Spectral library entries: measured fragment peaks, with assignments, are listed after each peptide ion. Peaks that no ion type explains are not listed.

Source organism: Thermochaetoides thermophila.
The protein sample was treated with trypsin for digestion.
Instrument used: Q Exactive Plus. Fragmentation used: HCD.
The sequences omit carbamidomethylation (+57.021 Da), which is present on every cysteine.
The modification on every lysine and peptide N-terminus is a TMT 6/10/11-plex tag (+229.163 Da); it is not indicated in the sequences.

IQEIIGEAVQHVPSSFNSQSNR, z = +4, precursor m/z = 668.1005
[102.055]=58 "Imm-E"
[110.071]=102 "Imm-H"
[120.080]=221 "Imm-F"
[175.118]=46 "y1"
[187.071]=75 "int. GE"
[209.139]=47 "int. HV-CO"
[230.169]=132 "intact tag"
[237.134]=64 "int. HV"
[258.108]=64 "int. QE"
[343.253]=102 "b1"
[365.192]=88 "int. VQH"
[376.193]=98 "y3"
[436.230]=46 "int. AVQH"
[471.311]=177 "b2"
[504.251]=114 "y4"
[572.360]=98 "a3"
[591.284]=206 "y5"
[600.354]=999 "b3"
[685.442]=78 "a4"
[688.306]=47 "y6-NH3"
[705.326]=229 "y6"
[713.438]=733 "b4"
[724.406]=157 "b11++"
[773.941]=176 "b12++"
[826.522]=142 "b5"
[852.395]=50 "y7"
[883.544]=74 "b6"
[900.496]=69 "b15-H2O++"
[913.924]=66 "y17-NH3++"
[922.436]=148 "y17++"
[939.424]=58 "y8"
[978.979]=55 "y18++"
[1012.585]=56 "b7"
[1026.455]=54 "y9"
[1083.625]=59 "b8"
[1105.501]=76 "y10-H2O"
[1106.486]=181 "y10-NH3"
[1123.510]=822 "y10"
[1182.692]=43 "b9"
[1222.579]=106 "y11"
[1310.749]=68 "b10"
[1359.643]=69 "y12"
Reliability: confident, 99%